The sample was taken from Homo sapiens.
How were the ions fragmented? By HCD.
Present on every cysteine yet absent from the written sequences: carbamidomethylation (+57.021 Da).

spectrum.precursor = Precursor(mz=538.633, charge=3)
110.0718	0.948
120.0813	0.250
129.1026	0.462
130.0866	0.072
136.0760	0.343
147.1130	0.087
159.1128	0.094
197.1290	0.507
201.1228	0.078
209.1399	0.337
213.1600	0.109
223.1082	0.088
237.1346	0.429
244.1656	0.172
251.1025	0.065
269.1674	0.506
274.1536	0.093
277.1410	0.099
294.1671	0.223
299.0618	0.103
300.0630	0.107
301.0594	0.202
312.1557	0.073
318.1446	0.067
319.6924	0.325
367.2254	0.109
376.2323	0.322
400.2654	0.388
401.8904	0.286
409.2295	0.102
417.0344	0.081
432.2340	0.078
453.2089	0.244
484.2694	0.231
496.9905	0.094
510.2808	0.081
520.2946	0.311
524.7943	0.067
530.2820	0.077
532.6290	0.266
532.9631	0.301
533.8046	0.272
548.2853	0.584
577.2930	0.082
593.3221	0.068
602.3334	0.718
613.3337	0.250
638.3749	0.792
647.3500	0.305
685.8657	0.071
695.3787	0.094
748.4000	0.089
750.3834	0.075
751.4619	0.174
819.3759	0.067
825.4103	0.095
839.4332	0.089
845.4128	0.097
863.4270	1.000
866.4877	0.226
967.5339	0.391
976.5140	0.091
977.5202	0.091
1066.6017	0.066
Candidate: (pyro)-QLSVHVTDLTHRPK, 99%
Modifications: cyclisation to pyroglutamate on the N-terminus | Chemical formula: C71H116N22O21 | Bonds covered: 12 of 13 | Protein: Myeloid cell surface antigen CD33 (CD33, P20138) | Neutral mass: 1612.877 Da
Explained peaks:
mz,ion
110.0718,imm. H
129.1026,y1-18
130.0866,y1-17
147.1130,y1
197.1290,a2
201.1228,int. LS
209.1399,int. VH-28
237.1346,int. VH
244.1656,y2
269.1674,y4^2+
294.1671,int. HR
312.1557,b3
319.6924,y5^2+
367.2254,y6-18^2+
376.2323,y6^2+
400.2654,y3
453.2089,int. HVTD
484.2694,y8^2+
520.2946,y4-17
524.7943,y9-18^2+
532.6290,p-18^3+
532.9631,p-18^3+ M+1
533.8046,y9^2+
548.2853,b5
593.3221,y10-18^2+
602.3334,y10^2+
638.3749,y5
647.3500,b6
685.8657,b12^2+
695.3787,y12^2+
748.4000,b7
751.4619,y6
845.4128,b8-18
863.4270,b8
866.4877,y7
967.5339,y8
976.5140,b9
977.5202,b9 M+1
1066.6017,y9